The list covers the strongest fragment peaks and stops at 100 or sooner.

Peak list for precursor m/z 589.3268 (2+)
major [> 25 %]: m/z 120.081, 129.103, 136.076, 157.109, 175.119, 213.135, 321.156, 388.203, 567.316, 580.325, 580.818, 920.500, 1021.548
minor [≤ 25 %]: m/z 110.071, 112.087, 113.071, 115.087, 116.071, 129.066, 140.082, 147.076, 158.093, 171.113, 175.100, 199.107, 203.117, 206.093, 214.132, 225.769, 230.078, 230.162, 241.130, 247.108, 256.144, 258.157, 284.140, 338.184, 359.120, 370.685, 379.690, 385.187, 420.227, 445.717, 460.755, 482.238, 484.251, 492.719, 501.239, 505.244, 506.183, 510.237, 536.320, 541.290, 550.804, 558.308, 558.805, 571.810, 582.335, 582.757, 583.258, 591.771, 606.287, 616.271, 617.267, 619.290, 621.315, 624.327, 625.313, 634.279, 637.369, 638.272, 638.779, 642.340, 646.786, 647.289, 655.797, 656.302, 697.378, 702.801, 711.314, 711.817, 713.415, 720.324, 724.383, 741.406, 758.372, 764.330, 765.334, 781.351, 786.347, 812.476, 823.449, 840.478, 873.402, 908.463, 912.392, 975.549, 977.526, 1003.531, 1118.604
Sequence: RTPWTVVYR
Estimated probability: 99%
Calculated monoisotopic mass: 1176.6404 Da | Intensity explained: 49% | Backbone bonds with an ion: 8 of 8 | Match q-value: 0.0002 | Observed mass: 1176.639 Da | Order not fixed by the main ion series: none
Peak assignments:
m/z 175.119: y1
m/z 338.184: y2
m/z 536.320: y4
m/z 637.369: y5
m/z 823.449: y6
m/z 920.500: y7
m/z 460.755: y7^2
m/z 1021.548: y8
m/z 258.157: b2
m/z 541.290: b4
m/z 642.340: b5
m/z 741.406: b6
m/z 840.478: b7
m/z 1003.531: b8
m/z 157.109: y1-H2O
m/z 158.093: y1-NH3
m/z 321.156: y2-NH3
m/z 420.227: y3-NH3
m/z 241.130: b2-NH3
m/z 624.327: b5-H2O
m/z 625.313: b5-NH3
m/z 724.383: b6-NH3
m/z 230.162: a2
m/z 713.415: a6
m/z 812.476: a7
m/z 975.549: a8
m/z 580.325: parent-H2O^2
m/z 580.818: parent-NH3^2
m/z 171.113: internal TP-CO
m/z 199.107: internal TP
m/z 256.144: internal PW-CO
m/z 284.140: internal PW
m/z 385.187: internal TPW
m/z 112.087: R-NH3 immonium
m/z 136.076: Y immonium
Probable co-eluting peptide: KFNDEFMEQYEDHRGYSR/4 at m/z 588.51, with y4 482.238, b4 505.244, b6 781.351, b7 912.392

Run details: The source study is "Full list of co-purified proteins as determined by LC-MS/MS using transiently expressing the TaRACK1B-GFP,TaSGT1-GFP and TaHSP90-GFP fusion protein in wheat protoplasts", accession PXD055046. Sample from Triticum aestivum. The protease used was trypsin. Frag. method: HCD.